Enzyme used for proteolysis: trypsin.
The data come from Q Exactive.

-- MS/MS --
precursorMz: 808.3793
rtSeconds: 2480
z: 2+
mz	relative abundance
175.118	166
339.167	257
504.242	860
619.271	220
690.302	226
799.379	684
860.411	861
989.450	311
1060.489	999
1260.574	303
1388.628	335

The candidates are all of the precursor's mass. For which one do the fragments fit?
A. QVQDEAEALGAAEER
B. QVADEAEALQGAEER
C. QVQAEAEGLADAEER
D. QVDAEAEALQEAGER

C, which is QVQAEAEGLADAEER. For the b and y ions, the match counts are 4 for A, 3 for B, 9 for C and 2 for D.

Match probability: 99%
Labelled peaks: 175.12 -> y1, 339.17 -> b3-17, 504.24 -> y4, 619.27 -> y5, 690.30 -> y6, 799.38 -> prec-18(2+), 860.41 -> y8, 989.45 -> y9, 1060.49 -> y10, 1260.57 -> y12, 1388.63 -> y13